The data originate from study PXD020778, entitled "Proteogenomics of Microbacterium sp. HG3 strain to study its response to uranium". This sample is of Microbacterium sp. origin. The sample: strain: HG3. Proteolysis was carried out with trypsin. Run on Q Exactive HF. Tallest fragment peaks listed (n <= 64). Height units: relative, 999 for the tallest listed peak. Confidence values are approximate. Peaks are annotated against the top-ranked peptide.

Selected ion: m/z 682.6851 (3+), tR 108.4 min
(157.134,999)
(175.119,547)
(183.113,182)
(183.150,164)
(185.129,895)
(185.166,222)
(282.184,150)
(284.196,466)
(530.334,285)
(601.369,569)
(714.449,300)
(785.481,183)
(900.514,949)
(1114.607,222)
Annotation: 157.134 a2, 175.119 y1, 185.129 b2, 284.196 b3, 530.334 y4, 601.369 y5, 714.449 y6, 785.481 y7, 900.514 y8, 1114.607 y10
Ranking:
1. ALVADVESM(ox)DVDALAEIIR - secure
Formula: C87H148N22O32S | Observed mass: 2045.033 Da